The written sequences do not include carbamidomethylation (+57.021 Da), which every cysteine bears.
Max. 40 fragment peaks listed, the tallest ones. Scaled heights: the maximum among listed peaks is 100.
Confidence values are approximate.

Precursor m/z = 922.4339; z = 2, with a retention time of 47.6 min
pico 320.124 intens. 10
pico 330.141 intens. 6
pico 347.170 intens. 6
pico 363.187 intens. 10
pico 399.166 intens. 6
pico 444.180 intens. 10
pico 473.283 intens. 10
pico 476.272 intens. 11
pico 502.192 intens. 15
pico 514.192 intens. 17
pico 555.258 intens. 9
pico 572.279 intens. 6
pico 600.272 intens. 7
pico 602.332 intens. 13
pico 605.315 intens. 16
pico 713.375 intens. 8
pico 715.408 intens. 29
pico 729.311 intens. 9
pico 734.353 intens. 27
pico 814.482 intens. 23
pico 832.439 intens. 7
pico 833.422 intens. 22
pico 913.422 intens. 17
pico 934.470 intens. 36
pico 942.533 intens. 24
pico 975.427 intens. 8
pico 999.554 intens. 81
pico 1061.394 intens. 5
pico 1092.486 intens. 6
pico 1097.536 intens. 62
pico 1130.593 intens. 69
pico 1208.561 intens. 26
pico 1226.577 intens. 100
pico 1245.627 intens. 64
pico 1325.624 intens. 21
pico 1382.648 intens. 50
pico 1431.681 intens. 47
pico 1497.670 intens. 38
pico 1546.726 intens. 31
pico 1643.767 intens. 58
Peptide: QAFDGVEYTVEELTDK [very strong, 99%]
Mods: none
Molecular formula: C81H122N18O31
Calculated monoisotopic mass: 1842.8523 Da
Error: +0.5 ppm
Matched intensity: 49%
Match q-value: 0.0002
Source protein: aspartate-semialdehyde dehydrogenase (PPAR00522_LOCUS15410, A0A7S0V6D5)
Protein positions: 75-90
Measured neutral mass: 1842.853 Da
Peak identities: y3+ 363.187; y4+ 476.272; y5+ 605.315; y6+ 734.353; y7+ 833.422; y8+ 934.470; y9+ 1097.536; y10+ 1226.577; y11+ 1325.624; y12+ 1382.648; y13+ 1497.670; b3+ 347.170; y10-H2O+ 1208.561; b3-NH3+ 330.141; b4-H2O+ 444.180; b5-NH3+ 502.192; b6-H2O+ 600.272; b7-H2O+ 729.311; b10-H2O+ 1092.486; precursor-H2O++ 913.422; FDG internal 320.124

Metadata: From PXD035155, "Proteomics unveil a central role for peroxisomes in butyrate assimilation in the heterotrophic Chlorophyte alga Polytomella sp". This one is from Polytomella sp. SAG 198.80. Experimental condition: strain: SAG 198.80; material: cells; medium: HBP medium with butyrate (1 gC/L); time: exponential growth phase. The protease here was trypsin. Run on Q Exactive HF.